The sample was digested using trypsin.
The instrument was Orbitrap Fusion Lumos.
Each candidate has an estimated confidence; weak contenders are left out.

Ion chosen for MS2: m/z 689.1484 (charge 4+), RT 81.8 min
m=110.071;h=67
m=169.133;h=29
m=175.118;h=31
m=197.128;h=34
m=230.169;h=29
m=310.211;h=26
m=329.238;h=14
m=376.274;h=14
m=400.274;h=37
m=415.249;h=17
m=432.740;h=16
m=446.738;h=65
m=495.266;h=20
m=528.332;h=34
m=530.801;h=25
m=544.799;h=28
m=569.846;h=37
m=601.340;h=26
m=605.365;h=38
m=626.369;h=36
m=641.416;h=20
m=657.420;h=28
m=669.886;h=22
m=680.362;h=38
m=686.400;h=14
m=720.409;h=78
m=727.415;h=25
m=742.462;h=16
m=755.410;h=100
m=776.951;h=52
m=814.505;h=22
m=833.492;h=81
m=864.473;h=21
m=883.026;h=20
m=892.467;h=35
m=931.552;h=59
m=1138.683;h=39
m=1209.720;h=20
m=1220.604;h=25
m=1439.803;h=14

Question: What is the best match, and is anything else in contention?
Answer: (tmt)-VAPEEHPVLLTEAPLNPK(tmt)ANR
Confidence: confident

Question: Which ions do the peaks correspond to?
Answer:
755.410 → b5
833.492 → y13++
720.409 → y11++
110.071 → imm H
446.738 → b6++
931.552 → y15++
776.951 → y12++
1138.683 → y8
605.365 → y9++
400.274 → b2
569.846 → y8++
626.369 → b4
892.467 → b6
197.128 → internal PV
175.118 → y1
230.169 → tag ion
169.133 → internal PV-CO
544.799 → b8++
310.211 → internal PVL
601.340 → b9++
727.415 → a5
814.505 → y5
669.886 → y10++
864.473 → a6
495.266 → b7++
883.026 → y14++
1209.720 → y9
329.238 → b1
1439.803 → y11